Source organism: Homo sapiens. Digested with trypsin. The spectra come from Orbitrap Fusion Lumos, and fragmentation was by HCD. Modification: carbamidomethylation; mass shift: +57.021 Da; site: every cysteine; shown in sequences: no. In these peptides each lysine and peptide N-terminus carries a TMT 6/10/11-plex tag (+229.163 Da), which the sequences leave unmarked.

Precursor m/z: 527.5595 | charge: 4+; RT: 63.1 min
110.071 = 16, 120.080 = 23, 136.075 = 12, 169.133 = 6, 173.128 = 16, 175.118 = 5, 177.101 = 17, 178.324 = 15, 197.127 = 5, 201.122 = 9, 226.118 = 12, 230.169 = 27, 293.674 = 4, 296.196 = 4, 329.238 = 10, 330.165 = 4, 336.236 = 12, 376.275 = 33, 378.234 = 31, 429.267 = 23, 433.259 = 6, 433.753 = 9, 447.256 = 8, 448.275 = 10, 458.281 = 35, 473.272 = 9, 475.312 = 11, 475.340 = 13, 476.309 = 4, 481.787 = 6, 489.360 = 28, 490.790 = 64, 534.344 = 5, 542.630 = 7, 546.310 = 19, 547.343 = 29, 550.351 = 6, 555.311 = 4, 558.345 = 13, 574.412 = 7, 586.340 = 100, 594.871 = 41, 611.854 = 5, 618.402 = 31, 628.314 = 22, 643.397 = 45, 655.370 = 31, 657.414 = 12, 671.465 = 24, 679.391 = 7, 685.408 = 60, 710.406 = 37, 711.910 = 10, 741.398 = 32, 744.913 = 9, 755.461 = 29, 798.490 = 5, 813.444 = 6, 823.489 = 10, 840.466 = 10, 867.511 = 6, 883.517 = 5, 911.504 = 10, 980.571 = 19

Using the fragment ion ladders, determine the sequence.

A neutral mass of 2106.209 Da follows from the precursor at m/z 527.5595 with charge 4+.

y series from the C-terminal end, starting value H2O + H+ (19.018):
y1 376.275: +357.257 = K(+229.16)
y2 489.360: +113.085 = L/I
y3 618.402: +129.042 = E
y4 755.461: +137.059 = H
y5 883.517: +128.056 = Q
y6 980.571: +97.054 = P
From the last y ion to the whole peptide (MH+): 1126.65 = an unresolved gap

The b series goes from the N-terminus, and its starting value is a proton (1.007):
b1 329.238: +328.231 = V with the terminal +229.16
b2 458.281: +129.043 = E
b3 586.340: +128.059 = Q
b4 685.408: +99.068 = V
b5 798.490: +113.082 = L/I

b 798.490 plus y 980.571 differs from the neutral mass plus two protons by 329.16 = an unresolved gap

What the steps support is VEQVL{329.16}PQHELK; they leave the rest open. L stands for leucine or isoleucine, which have the same mass.

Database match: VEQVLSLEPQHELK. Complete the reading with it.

SLE weighs 329.159, for the gap of 329.16.
Its calculated mass is 2106.209 Da, and the precursor gives 2106.209.

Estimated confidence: secure, 99%
Ions assigned:
mz,ion
586.34,b(3)
490.79,y(6)^2+
685.41,b(4)
458.28,b(2)
376.28,y(1)
378.23,y(4)^2+
655.37,y(9)^2+
618.40,y(3)
755.46,y(4)
489.36,y(2)
230.17,intact tag
980.57,y(6)
546.31,y(7)-H2O^2+
173.13,int(LS-CO)
110.07,imm. H
558.35,a(3)
657.41,a(4)
226.12,int(PQ)
329.24,b(1)
711.91,y(10)^2+
201.12,int(LS)
433.75,y(5)-NH3^2+
867.51,b(6)-H2O
433.26,y(5)-H2O^2+
481.79,y(6)-H2O^2+
798.49,b(5)
611.85,y(8)^2+
883.52,y(5)
330.17,int(SLE)
555.31,y(7)^2+